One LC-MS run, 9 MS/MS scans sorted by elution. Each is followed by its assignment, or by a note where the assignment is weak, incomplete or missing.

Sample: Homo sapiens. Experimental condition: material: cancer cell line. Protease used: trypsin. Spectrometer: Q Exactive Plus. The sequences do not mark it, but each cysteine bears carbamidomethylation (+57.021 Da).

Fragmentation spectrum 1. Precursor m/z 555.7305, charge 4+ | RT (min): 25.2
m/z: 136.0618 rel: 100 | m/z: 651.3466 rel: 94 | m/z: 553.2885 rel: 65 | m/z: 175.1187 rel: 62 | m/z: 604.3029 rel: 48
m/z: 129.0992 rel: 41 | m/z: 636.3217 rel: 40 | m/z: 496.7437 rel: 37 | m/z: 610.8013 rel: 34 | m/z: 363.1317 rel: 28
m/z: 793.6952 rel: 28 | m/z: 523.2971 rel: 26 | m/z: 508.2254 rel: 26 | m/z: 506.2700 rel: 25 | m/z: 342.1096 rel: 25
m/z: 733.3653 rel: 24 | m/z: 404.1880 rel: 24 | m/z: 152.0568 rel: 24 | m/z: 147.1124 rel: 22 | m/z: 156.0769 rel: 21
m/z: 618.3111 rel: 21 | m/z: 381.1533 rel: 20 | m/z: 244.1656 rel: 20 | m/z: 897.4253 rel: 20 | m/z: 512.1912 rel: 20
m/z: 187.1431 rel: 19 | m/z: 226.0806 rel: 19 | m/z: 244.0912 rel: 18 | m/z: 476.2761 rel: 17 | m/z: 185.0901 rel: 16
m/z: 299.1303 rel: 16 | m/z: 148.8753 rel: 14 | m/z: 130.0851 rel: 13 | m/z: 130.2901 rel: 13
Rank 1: MSHS[Phospho]SSSDTDINEIHTNHK
Chance of being right: 0.25
Alternative assignments: MSHSS[Phospho]SSDTDINEIHTNHK [0.20]; MS[Phospho]HSSSSDTDINEIHTNHK [0.15]; MSHSSSS[Phospho]DTDINEIHTNHK [0.15]; another sequence or form [0.25]
The site of the modification is ambiguous.
Peak identities (best match): 130.0851 is y1-NH3, 147.1124 is y1, 496.7437 is y8++, 512.1912 is b5-H3PO4, 553.2885 is y9++, 610.8013 is y10++, 618.3111 is y5-H2O, 636.3217 is y5

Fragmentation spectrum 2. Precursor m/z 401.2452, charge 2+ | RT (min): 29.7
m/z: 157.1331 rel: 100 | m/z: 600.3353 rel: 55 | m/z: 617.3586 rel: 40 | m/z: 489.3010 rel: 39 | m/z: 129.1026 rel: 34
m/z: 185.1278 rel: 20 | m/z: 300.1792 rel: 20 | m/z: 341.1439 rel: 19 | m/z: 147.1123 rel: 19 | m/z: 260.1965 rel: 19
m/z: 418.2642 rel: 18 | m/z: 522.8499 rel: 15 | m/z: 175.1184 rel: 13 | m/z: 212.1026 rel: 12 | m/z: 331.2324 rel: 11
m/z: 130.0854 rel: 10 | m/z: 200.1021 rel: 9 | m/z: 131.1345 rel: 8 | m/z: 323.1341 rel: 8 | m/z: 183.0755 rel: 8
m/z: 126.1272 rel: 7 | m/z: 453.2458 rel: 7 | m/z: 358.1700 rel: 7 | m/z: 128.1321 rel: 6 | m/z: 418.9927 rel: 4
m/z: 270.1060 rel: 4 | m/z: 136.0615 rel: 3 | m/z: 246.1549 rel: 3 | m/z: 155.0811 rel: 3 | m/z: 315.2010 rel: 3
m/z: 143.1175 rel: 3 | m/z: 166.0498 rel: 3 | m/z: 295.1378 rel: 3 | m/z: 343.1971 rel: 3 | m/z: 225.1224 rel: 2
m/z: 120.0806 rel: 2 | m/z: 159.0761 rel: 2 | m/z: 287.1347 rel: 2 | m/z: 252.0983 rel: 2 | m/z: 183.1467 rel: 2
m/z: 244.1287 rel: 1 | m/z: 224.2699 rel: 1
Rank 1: ALQASALK
Chance of being right: 0.95
Peak identities: 129.1026 is y1-H2O, 130.0854 is y1-NH3, 147.1123 is y1, 157.1331 is a2, 159.0761 is int AS, 185.1278 is b2, 200.1021 is int QA, 260.1965 is y2, 287.1347 is int QAS, 300.1792 is y6-H2O++, 331.2324 is y3, 343.1971 is int ASAL, 358.1700 is int QASA, 418.2642 is y4, 453.2458 is b5-H2O, 489.3010 is y5, 600.3353 is y6-NH3, 617.3586 is y6

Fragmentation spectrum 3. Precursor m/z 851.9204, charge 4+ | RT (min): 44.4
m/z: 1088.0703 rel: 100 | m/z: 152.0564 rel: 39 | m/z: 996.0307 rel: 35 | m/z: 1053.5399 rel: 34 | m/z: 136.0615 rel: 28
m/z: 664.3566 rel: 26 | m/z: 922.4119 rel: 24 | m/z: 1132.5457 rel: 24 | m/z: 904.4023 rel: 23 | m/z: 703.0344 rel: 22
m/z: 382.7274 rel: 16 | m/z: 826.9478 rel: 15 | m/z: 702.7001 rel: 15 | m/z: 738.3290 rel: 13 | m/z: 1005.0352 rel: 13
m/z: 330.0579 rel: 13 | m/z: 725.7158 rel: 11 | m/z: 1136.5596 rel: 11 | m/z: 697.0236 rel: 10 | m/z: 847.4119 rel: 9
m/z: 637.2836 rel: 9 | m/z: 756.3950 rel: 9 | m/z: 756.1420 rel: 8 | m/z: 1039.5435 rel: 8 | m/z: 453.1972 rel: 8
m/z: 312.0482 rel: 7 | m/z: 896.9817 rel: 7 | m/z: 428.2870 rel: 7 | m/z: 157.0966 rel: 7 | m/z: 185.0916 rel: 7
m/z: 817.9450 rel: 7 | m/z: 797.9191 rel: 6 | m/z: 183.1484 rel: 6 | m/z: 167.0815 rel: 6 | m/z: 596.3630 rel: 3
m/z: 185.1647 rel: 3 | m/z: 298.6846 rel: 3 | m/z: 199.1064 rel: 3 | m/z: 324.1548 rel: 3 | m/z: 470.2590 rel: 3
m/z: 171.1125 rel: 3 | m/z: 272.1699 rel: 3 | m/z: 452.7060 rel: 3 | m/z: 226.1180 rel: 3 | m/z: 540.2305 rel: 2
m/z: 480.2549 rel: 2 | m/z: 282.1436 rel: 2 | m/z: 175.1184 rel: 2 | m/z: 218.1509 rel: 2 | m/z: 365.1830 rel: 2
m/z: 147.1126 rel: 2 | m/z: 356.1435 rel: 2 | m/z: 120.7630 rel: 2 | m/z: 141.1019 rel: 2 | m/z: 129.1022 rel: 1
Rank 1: TPSPPEEPSPLPSPTAS[Phospho]PNHTLAPASPAPARPR
Chance of being right: 0.60
Alternative assignments: TPSPPEEPSPLPSPTASPNHTLAPAS[Phospho]PAPARPR [0.20]; TPSPPEEPSPLPS[Phospho]PTASPNHTLAPASPAPARPR [0.05]; another sequence or form [0.15]
The site of the modification is ambiguous.
Peak identities (best match): 157.0966 is int PS-CO, 167.0815 is int PS-H2O, 171.1125 is a2, 175.1184 is y1, 185.0916 is int PS, 199.1064 is b2, 272.1699 is y2, 282.1436 is int PSP, 298.6846 is y5++, 324.1548 is int PPE, 356.1435 is int PEE, 365.1830 is b4-H2O, 382.7274 is y7++, 453.1972 is int PPEE, 540.2305 is int PEEPS, 596.3630 is y5, 637.2836 is int PSPPEE, 697.0236 is y20+++, 738.3290 is b7, 817.9450 is y16-H2O++, 826.9478 is y16++, 847.4119 is precursor-H2O++++, 896.9817 is y18-H3PO4++, 904.4023 is b9-H2O, 922.4119 is b9, 996.0307 is y20-H3PO4++, 1039.5435 is y21-H3PO4++, 1088.0703 is y22-H3PO4++, 1132.5457 is b11

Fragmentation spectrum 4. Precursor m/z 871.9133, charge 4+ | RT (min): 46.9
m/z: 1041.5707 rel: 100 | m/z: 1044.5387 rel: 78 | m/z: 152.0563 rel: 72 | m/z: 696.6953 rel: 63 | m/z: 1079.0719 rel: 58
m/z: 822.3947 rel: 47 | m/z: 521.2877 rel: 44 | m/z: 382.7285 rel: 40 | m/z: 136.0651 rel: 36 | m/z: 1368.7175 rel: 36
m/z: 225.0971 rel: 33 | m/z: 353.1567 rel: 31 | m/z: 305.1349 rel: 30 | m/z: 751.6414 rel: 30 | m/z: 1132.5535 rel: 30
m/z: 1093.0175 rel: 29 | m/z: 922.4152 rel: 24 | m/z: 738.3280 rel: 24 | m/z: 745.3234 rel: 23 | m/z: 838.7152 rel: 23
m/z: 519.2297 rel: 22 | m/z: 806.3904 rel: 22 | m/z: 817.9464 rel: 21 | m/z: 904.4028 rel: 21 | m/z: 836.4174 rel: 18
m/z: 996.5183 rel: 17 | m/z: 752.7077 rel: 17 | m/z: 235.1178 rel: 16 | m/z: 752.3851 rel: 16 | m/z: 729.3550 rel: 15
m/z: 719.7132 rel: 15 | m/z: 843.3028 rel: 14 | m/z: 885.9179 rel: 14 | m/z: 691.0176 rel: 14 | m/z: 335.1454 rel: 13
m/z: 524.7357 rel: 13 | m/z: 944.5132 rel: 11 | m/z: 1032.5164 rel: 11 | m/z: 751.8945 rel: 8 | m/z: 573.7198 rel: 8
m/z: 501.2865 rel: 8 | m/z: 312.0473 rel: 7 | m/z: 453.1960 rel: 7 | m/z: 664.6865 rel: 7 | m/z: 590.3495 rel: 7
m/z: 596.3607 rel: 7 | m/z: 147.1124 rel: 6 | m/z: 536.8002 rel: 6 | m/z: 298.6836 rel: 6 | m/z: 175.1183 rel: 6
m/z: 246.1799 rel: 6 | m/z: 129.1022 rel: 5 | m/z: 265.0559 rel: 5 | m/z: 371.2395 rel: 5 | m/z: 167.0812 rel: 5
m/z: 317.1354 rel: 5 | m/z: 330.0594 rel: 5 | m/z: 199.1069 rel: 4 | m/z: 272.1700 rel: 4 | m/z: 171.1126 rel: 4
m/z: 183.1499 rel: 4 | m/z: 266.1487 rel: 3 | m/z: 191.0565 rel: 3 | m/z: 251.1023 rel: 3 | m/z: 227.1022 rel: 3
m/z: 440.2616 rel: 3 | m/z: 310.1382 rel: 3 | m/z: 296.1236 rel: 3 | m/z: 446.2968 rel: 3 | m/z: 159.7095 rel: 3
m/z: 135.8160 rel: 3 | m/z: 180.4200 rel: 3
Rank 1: TPSPPEEPSPLPSPTAS[Phospho]PNHTLAPAS[Phospho]PAPARPR
Chance of being right: 0.40
Alternative assignments: TPSPPEEPSPLPS[Phospho]PTASPNHTLAPAS[Phospho]PAPARPR [0.40]; TPSPPEEPSPLPSPT[Phospho]ASPNHTLAPAS[Phospho]PAPARPR [0.05]; another sequence or form [0.15]
The site of the modification is ambiguous.
Peak identities (best match): 171.1126 is a2, 175.1183 is y1, 199.1069 is b2, 272.1700 is y2, 298.6836 is y5++, 382.7285 is y7++, 501.2865 is y10-H3PO4++, 536.8002 is y11-H3PO4++, 596.3607 is y5, 738.3280 is b7, 752.3851 is y14-H2O++, 817.9464 is y16-H3PO4++, 904.4028 is b9-H2O, 922.4152 is b9, 1132.5535 is b11

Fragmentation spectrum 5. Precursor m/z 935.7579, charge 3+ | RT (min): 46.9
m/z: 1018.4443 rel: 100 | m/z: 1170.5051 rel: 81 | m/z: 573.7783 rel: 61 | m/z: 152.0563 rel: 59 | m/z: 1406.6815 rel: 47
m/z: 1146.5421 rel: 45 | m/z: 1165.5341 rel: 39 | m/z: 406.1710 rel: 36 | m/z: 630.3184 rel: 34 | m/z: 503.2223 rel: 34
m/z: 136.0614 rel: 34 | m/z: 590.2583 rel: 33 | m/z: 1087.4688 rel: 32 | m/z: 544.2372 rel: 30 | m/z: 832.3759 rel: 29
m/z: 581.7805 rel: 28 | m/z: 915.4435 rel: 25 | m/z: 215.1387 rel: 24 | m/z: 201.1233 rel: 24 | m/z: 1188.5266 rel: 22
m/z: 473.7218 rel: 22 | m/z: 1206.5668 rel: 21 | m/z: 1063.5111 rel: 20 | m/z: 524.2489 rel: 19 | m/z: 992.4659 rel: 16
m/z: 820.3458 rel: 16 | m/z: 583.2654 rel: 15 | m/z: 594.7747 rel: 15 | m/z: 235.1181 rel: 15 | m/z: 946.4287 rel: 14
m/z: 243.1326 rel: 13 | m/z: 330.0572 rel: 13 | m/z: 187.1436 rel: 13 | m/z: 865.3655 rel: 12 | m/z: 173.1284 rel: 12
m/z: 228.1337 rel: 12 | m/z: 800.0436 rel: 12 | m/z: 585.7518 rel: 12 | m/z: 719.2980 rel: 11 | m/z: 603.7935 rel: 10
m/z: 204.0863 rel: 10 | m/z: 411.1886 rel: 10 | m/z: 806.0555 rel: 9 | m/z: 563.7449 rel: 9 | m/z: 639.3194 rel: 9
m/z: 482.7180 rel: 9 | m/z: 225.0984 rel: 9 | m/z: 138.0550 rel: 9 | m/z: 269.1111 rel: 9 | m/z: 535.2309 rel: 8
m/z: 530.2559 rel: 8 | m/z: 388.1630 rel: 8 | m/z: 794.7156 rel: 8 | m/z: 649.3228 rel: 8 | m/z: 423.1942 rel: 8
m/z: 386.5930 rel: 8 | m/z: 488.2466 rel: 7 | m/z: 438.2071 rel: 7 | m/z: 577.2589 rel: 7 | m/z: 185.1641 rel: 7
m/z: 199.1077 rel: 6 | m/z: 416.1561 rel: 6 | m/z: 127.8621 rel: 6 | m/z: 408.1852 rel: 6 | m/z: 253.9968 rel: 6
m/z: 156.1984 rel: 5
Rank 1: IEM[Oxidation]NKADNDAGNAAIDSLLNY[Phospho]ETVK
Chance of being right: 0.85
Alternative assignments: another sequence or form [0.15]
Peak identities: 215.1387 is a2, 243.1326 is b2, 473.7218 is y7++, 530.2559 is y8++, 573.7783 is y9++, 719.2980 is y5, 865.3655 is b17-NH3++, 946.4287 is y7, 1087.4688 is y20++, 1146.5421 is y9

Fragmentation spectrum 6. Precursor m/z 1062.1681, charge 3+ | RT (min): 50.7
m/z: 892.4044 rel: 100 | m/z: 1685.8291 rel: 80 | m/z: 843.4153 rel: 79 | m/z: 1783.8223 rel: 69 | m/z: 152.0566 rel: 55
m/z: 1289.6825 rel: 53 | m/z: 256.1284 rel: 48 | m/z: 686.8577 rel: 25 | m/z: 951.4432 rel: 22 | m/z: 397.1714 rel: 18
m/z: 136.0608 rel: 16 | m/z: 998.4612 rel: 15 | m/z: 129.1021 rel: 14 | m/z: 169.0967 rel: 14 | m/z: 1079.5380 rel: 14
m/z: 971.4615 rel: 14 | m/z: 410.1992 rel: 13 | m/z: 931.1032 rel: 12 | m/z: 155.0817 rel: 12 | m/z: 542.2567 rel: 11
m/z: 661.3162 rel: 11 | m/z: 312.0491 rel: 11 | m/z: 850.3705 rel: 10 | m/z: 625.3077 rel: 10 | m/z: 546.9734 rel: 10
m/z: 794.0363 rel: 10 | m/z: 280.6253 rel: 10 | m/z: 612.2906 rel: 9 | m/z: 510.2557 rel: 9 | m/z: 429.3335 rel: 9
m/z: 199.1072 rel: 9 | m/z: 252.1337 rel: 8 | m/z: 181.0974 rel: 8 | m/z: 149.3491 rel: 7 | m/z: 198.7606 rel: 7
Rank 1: ATTPASTANSDVATIPTDT[Phospho]PLKEENEGFVK
Chance of being right: 0.60
Alternative assignments: another sequence or form [0.40]
Peak identities: 129.1021 is y1-H2O, 155.0817 is b2-H2O, 169.0967 is int PA, 181.0974 is int TP-H2O, 199.1072 is int TP, 256.1284 is b3-H2O, 542.2567 is int PASTAN, 612.2906 is b7-H2O, 686.8577 is y12-H3PO4++, 843.4153 is y15-H3PO4++, 892.4044 is y15++, 951.4432 is y8, 1079.5380 is y9, 1289.6825 is y11, 1685.8291 is y15-H3PO4, 1783.8223 is y15

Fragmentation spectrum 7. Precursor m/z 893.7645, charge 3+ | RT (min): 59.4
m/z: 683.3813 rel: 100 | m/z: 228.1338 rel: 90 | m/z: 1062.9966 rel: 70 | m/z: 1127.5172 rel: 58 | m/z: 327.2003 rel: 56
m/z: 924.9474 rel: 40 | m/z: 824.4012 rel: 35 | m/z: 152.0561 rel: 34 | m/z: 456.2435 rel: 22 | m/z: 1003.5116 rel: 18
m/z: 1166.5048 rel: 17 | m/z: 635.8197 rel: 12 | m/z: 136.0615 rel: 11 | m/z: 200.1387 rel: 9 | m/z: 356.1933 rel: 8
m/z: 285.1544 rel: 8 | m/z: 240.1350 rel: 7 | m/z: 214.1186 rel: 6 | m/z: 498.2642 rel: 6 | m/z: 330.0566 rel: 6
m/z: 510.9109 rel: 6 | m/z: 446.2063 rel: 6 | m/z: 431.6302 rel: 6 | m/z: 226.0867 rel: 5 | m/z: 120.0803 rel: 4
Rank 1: AAAAAAAATMALAAPSS[Phospho]PTPESPTMLTK
Chance of being right: 0.30
Alternative assignments: AAAAAAAATMALAAPSSPT[Phospho]PESPTMLTK [0.25]; another sequence or form [0.45]
The site of the modification is ambiguous.
Peak identities (best match): 214.1186 is b3, 285.1544 is b4, 356.1933 is b5, 498.2642 is b7, 635.8197 is y12-H3PO4++, 1003.5116 is y9

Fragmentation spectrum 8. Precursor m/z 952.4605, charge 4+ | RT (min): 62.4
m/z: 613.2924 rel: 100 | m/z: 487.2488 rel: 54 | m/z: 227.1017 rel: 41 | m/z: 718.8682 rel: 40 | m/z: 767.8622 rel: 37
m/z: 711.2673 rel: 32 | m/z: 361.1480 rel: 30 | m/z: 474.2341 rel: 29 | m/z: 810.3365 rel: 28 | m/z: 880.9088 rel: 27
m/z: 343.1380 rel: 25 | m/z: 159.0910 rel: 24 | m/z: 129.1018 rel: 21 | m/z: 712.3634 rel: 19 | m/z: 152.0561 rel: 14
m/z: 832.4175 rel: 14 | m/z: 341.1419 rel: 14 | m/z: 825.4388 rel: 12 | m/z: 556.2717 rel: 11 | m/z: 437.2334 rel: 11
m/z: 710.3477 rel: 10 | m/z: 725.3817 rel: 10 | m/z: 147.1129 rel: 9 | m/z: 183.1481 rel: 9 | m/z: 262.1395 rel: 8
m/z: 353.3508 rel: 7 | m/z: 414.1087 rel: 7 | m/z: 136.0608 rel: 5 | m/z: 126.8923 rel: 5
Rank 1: SSWLMTSKPSALAQETSLGAPEPLSGEQLVGS[Phospho]PQDK
Chance of being right: 0.90
Peak identities: 129.1018 is y1-H2O, 147.1129 is y1, 159.0910 is immonium W, 227.1017 is int PE, 262.1395 is y2, 343.1380 is b3-H2O, 361.1480 is b3, 474.2341 is b4, 487.2488 is y4, 556.2717 is y5-H3PO4, 613.2924 is y6-H3PO4, 711.2673 is y6, 712.3634 is y7-H3PO4, 718.8682 is y14-H3PO4++, 767.8622 is y14++, 810.3365 is y7, 825.4388 is y8-H3PO4, 880.9088 is y16++

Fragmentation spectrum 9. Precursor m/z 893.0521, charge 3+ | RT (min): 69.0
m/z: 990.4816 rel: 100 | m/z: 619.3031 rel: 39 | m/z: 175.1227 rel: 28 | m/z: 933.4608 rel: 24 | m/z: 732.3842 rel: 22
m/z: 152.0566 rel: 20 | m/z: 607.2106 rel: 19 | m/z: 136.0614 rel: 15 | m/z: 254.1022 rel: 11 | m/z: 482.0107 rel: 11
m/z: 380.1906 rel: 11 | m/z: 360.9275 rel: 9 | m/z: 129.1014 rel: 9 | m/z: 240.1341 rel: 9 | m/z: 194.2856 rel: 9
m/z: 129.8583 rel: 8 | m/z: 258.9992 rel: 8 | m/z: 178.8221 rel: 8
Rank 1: [Gln->pyro-Glu]-QKS[Phospho]AEPS[Phospho]PTVMSTSLGSNLSELDR
Chance of being right: 0.45
Alternative assignments: [Gln->pyro-Glu]-QKS[Phospho]AEPSPTVMS[Phospho]TSLGSNLSELDR [0.15]; [Gln->pyro-Glu]-QKS[Phospho]AEPSPTVMSTS[Phospho]LGSNLSELDR [0.10]; [Gln->pyro-Glu]-QKS[Phospho]AEPSPTVMST[Phospho]SLGSNLSELDR [0.10]; another sequence or form [0.20]
The site of the modification is ambiguous.
Peak identities (best match): 240.1341 is b2, 380.1906 is b4-H3PO4, 607.2106 is b5, 619.3031 is y5, 732.3842 is y6, 933.4608 is y8, 990.4816 is y9